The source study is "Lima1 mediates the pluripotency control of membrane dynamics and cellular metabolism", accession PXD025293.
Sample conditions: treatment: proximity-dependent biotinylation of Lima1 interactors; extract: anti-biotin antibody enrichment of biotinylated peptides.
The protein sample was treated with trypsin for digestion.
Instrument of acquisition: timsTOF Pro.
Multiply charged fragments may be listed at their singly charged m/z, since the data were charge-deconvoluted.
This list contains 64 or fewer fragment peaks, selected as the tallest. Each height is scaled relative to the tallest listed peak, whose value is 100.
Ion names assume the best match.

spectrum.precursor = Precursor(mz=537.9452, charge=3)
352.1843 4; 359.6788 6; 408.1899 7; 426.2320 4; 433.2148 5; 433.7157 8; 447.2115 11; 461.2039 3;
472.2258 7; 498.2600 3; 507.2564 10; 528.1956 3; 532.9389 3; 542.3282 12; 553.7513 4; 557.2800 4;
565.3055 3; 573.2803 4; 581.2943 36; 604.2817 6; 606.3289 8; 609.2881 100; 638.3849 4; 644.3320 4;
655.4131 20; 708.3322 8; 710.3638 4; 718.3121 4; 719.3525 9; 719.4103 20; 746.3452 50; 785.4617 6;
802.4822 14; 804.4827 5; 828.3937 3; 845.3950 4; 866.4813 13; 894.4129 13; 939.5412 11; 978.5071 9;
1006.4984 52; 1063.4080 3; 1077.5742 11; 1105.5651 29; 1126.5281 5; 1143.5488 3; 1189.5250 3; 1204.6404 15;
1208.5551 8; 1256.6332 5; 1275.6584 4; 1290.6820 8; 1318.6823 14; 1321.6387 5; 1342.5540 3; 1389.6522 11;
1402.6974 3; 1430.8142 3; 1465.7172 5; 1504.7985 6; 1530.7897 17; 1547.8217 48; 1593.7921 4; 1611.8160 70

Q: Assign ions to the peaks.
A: 408.1899 [y3] | 507.2564 [y4] | 606.3289 [y5] | 719.4103 [y6] | 866.4813 [y7] | 472.2258 [b3] | 609.2881 [b4] | 746.3452 [b5] | 447.2115 [b6^2] | 1006.4984 [b7] | 1105.5651 [b8] | 1204.6404 [b9] | 1318.6823 [b10] | 1465.7172 [b11] | 542.3282 [y5-CH4SO] | 655.4131 [y6-CH4SO] | 802.4822 [y7-CH4SO] | 939.5412 [y8-CH4SO] | 719.3525 [y11-H2O^2] | 581.2943 [a4] | 978.5071 [a7] | 1077.5742 [a8] | 1290.6820 [a10] | 1611.8160 [p] | 461.2039 [int. WHH]

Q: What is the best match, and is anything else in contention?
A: REWHHFLVVNM[Oxidation]K 99%

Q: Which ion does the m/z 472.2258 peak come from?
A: m/z: 472.2258 | Ion: b3 | Description: the first 3 residues (REW), charge 1+

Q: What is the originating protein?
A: Phosphatidylethanolamine-binding protein 1 (Pebp1, P70296), residues 82 to 93 (shared; other genes: 1).

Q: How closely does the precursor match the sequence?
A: The expected m/z is 537.9453, making the error -0.1 ppm.